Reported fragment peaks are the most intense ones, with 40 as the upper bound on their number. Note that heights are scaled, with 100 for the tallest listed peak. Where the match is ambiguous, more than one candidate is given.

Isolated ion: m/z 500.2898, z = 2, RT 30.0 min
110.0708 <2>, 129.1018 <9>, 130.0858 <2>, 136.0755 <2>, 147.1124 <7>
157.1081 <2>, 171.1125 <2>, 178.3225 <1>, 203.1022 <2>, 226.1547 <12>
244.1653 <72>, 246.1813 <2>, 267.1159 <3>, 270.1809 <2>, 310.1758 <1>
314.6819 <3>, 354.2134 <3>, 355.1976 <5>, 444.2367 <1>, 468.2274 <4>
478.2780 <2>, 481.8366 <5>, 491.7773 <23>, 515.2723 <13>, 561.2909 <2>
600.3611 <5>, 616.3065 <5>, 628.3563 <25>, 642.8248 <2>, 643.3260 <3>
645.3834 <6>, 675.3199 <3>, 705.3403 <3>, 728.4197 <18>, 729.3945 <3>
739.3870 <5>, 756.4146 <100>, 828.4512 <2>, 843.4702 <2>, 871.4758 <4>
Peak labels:
147.1124	y1+
244.1653	y2+
843.4702	y7+
444.2367	b3+
515.2723	b4+
628.3563	b5+
314.6819	b5++
756.4146	b6+
129.1018	y1-H2O+
130.0858	y1-NH3+
226.1547	y2-H2O+
354.2134	y3-H2O+
355.1976	y3-NH3+
739.3870	b6-NH3+
600.3611	a5+
728.4197	a6+
491.7773	parent-NH3++
Sequences that fit:
1. RWTALQPK [high]
Modifications: none | Calculated mass: 998.5661 Da | Precursor error: -1.1 ppm | Explained intensity: 83% | Cleavages seen: 6 of 7 | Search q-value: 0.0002 | Protein match: BY PROTMAP: gi|472586718|gb|EMS24237.1| FAD linked oxidase [Rhodosporidium toruloides NP11] gi|647398131|emb|CDR41758.1| RHTO0S06e05688g1_1 [Rhodosporidium toruloides] (FGENESH: predicted gene_3.410, A0A0K3CB30) | Location: 322-329

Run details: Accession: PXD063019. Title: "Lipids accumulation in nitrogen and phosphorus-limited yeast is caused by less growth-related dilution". Species in the dataset: Yarrowia lipolytica and Rhodotorula toruloides. Conditions of this sample: strain: IFO0880; material: cells; method: label-free data-dependent acquisition, Orbitrap Fusion Lumos. Peptides were produced with trypsin as the protease. The spectra were recorded with HCD fragmentation.